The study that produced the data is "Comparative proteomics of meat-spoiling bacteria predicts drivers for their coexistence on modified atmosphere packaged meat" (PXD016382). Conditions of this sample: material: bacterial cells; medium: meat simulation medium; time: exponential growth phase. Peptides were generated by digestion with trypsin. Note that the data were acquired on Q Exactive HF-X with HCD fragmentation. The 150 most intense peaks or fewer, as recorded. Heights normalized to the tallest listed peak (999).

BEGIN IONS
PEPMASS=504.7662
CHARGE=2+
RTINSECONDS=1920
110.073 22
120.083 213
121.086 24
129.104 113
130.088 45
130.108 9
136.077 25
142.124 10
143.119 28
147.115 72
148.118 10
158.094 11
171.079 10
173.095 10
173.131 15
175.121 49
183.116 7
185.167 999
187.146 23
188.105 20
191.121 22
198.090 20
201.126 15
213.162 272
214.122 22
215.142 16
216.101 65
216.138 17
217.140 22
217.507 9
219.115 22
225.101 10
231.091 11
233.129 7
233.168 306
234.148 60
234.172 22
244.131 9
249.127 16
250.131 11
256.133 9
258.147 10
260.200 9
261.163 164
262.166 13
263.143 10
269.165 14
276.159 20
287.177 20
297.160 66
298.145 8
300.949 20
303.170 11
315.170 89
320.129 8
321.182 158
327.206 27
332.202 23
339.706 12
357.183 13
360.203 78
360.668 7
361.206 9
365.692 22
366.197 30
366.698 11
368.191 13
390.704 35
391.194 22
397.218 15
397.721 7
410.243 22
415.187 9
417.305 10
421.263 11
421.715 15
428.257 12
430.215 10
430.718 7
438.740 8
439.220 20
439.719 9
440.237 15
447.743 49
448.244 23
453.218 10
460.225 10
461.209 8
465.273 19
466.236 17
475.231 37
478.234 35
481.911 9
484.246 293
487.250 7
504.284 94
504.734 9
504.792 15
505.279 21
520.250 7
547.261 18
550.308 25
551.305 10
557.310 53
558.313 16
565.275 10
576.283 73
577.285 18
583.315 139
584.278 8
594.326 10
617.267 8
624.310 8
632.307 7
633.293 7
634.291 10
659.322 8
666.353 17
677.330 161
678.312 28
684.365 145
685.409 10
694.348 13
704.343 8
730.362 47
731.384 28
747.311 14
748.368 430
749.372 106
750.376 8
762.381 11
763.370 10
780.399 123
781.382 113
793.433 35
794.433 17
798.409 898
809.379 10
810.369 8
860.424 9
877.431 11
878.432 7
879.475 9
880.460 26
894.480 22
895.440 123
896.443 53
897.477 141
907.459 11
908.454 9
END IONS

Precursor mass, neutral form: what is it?
Neutral mass = 2 × (m/z − 1.00728) = 1007.518 Da.

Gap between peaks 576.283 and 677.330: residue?
The difference is 101.047, which corresponds to threonine (T), residue mass 101.048.

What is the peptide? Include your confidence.
IFATTDANR
ID confidence: almost certain, 99%

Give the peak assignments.
120.083 -> imm. F, 121.086 -> imm. F M+1, 158.094 -> y1-NH3, 175.121 -> y1, 233.168 -> a2, 234.172 -> a2 M+1, 261.163 -> b2, 262.166 -> b2 M+1, 332.202 -> b3, 360.203 -> y3, 361.206 -> y3 M+1, 439.220 -> y8-H2O²⁺, 439.719 -> y8-H2O²⁺ M+1, 475.231 -> y4, 576.283 -> y5, 577.285 -> y5 M+1, 659.322 -> y6-H2O, 677.330 -> y6, 730.362 -> y7-H2O, 748.368 -> y7, 749.372 -> y7 M+1, 750.376 -> y7 M+2, 877.431 -> y8-H2O, 878.432 -> y8-H2O M+1, 895.440 -> y8, 896.443 -> y8 M+1